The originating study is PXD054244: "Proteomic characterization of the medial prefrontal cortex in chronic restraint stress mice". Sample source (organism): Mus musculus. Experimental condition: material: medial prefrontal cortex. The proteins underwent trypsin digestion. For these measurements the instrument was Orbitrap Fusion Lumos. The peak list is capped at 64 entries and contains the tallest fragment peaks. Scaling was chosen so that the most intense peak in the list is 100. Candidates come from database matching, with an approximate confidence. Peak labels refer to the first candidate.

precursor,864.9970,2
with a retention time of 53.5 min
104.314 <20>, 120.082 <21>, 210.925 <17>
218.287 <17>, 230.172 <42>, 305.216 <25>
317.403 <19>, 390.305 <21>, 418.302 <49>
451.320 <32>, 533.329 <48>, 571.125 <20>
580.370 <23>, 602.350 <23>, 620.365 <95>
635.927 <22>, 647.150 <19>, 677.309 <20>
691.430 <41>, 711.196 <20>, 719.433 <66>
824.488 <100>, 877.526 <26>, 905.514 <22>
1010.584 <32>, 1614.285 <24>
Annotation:
120.082	immonium F
305.216	whole tag
390.305	a1
418.302	b1
451.320	y1
533.329	b2
580.370	y2
602.350	b3-18
620.365	b3
719.433	b4
824.488	y4
905.514	b5
1010.584	y5
Suggested sequence: [TMTpro]-IDSVWPFEK[TMTpro]
How sure: high
Modifications: a TMTpro tag on the N-terminus and a TMTpro tag on K9
Formula: C70[13C]14H127N13[15N]4O21
Precursor error: +2.9 ppm
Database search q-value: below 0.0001
Order not shown by the fragments: P6-F7